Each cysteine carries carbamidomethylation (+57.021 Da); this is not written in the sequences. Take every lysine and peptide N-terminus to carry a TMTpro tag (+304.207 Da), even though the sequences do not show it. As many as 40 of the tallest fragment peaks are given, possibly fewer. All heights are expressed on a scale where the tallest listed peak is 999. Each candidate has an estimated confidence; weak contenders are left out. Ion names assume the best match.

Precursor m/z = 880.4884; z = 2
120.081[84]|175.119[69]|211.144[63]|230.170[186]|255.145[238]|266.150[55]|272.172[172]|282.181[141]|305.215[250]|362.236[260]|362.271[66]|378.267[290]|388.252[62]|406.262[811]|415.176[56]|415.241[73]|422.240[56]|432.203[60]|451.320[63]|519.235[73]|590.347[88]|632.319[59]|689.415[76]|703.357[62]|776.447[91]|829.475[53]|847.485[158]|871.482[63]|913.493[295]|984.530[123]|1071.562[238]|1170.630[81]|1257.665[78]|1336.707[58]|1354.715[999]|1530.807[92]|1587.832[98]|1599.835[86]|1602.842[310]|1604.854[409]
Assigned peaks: [(175.12, "y1 +R"), (272.17, "y2 +P"), (432.20, "y3 +C"), (519.24, "y4 +S"), (632.32, "y5 +L"), (703.36, "y6 +A"), (913.49, "y8 +PL"), (984.53, "y9 +A"), (1071.56, "y10 +S"), (1170.63, "y11 +V"), (1257.67, "y12 +S"), (1354.72, "y13 +P"), (406.26, "b1 +T"), (590.35, "b3 +PS"), (689.42, "b4 +V"), (776.45, "b5 +S"), (847.49, "b6 +A"), (255.15, "y2-NH3"), (415.18, "y3-NH3"), (1336.71, "y13-H2O"), (829.48, "b6-H2O"), (378.27, "a1"), (871.48, "parent-H2O++"), (211.14, "PL internal"), (282.18, "APL internal"), (305.22, "whole tag")]
Potential peptides:
#1 TPSVSAPLALSCPR, probability 99%
Modified residues: only the fixed ones; Share of listed intensity explained: 71%; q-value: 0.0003; Protein match: LIM domain-containing protein 1 (LIMD1, Q9UGP4); Location: 294-307; Measured neutral mass: 1758.962 Da; Residues the ladder does not order: P7-L8

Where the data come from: The material is from Homo sapiens. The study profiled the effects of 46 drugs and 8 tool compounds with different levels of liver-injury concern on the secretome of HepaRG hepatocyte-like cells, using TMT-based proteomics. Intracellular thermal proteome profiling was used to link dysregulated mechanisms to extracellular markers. Conditions of this sample: strain: HepaRG. Peptides were produced with trypsin as the protease.